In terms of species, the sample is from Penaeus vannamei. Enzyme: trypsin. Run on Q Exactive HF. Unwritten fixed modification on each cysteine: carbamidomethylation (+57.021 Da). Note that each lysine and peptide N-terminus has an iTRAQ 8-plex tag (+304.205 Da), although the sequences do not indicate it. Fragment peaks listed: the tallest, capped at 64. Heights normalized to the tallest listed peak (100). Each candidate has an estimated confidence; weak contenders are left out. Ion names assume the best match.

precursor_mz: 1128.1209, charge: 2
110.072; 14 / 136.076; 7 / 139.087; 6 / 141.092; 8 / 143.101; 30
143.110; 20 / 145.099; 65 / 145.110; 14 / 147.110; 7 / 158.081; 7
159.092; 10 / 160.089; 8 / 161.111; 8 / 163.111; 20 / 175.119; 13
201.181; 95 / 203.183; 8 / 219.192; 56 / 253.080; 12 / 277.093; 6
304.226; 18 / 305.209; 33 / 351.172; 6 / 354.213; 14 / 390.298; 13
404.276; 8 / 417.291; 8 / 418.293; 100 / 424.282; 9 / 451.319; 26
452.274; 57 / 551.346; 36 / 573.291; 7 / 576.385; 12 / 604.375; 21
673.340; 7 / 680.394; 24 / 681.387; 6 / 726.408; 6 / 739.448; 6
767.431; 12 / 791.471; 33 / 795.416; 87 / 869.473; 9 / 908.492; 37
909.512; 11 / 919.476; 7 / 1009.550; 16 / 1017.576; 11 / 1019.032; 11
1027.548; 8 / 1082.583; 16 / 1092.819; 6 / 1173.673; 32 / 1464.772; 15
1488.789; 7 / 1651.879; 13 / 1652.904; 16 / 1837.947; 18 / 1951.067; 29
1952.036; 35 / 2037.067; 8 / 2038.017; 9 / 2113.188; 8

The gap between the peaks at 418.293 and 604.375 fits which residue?
The peaks are 186.082 apart, matching tryptophan (W) with residue mass 186.079.

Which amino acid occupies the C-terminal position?
K (lysine).

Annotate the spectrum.
451.319 y1 +K | 791.471 y4 +PGW | 1017.576 y6 +PE | 1173.673 y7 +R | 1488.789 y10 +TVD | 1651.879 y11 +Y | 1837.947 y12 +W | 919.476 y12²⁺ | 418.293 b1 +L | 604.375 b2 +W | 767.431 b3 +Y | 1082.583 b6 +TVD | 1464.772 b9 +RPE | 390.298 a1 | 576.385 a2 | 739.448 a3 | 136.076 imm Y | 159.092 imm W

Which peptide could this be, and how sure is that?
{"LWYTVDRPEPGWK": "secure, 99%"}

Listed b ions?
b1, b2, b3, b6 and b9.

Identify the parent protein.
NADH-cytochrome b5 reductase (C7M84_007951, A0A3R7M6V6), residues 234 to 246.

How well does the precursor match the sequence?
The m/z calculates to 1128.1253, so the error is -3.9 ppm.